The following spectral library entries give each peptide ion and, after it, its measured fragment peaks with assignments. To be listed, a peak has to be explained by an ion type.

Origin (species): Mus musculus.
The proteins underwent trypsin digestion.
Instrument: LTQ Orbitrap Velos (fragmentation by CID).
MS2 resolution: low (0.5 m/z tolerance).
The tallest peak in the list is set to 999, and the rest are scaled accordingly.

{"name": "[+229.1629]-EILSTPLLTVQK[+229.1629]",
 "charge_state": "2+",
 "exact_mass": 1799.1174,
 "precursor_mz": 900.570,
 "mz_array": [359.34, 376.29, 472.31, 504.37, 585.40, 672.50, 704.53, 755.44, 773.41, 891.56, 983.55, 1027.60, 1028.60, 1096.64, 1128.65, 1215.65, 1328.76, 1441.91],
 "intensity_array": [262, 133, 309, 215, 251, 282, 250, 243, 537, 123, 187, 999, 262, 182, 283, 442, 284, 212],
 "ann": ["b(1) or y(1)-NH3", "y(1)", "b(2)", "y(2)", "b(3)", "b(4)", "y(4)", "b(5)-H2O", "b(5)", "precursor-H2O^2+", "b(7)", "y(7)", "y(7) 13C", "b(8)", "y(8)", "y(9)", "y(10)", "y(11)"]}
Confidence in the match: confident, 99%